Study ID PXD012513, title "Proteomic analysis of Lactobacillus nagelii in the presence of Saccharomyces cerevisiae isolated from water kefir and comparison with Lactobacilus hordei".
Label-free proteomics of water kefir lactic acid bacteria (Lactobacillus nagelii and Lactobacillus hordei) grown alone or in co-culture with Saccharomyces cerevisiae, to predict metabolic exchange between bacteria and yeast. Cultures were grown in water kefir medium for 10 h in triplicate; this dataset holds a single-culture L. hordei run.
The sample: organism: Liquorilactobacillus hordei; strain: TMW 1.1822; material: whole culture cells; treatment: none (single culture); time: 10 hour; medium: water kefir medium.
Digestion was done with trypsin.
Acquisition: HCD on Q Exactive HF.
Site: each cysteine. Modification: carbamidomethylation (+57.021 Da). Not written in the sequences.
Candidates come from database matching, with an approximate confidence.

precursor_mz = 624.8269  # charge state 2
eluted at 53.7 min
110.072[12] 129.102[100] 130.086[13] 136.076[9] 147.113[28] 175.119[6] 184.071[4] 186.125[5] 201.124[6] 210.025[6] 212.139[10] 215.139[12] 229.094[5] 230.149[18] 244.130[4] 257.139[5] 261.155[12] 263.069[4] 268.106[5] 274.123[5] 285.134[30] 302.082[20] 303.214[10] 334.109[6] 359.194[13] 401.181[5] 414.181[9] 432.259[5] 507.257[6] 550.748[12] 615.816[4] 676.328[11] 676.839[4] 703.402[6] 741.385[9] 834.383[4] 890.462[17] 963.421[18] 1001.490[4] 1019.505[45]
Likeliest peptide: TKETDELWVK (prob. 90%)
Calculated monoisotopic mass: 1247.6398 Da
Mass error: -0.4 ppm
Explained intensity: 51%
Protein: Pyruvate dehydrogenase E1 component subunit alpha (BSQ49_00265, A0A3S6QLM5)
Species: Liquorilactobacillus hordei
Measured neutral mass: 1247.639 Da
Stretches of unproven order: T1-K2, T4-L7, W8-V9
Peak assignments:
129.10 → y1-H2O
1019.51 → y8
147.11 → y1
230.15 → b2
890.46 → y7
359.19 → b3
130.09 → y1-NH3
212.14 → b2-H2O
432.26 → y3
1001.49 → y8-H2O
615.82 → precursor-H2O^2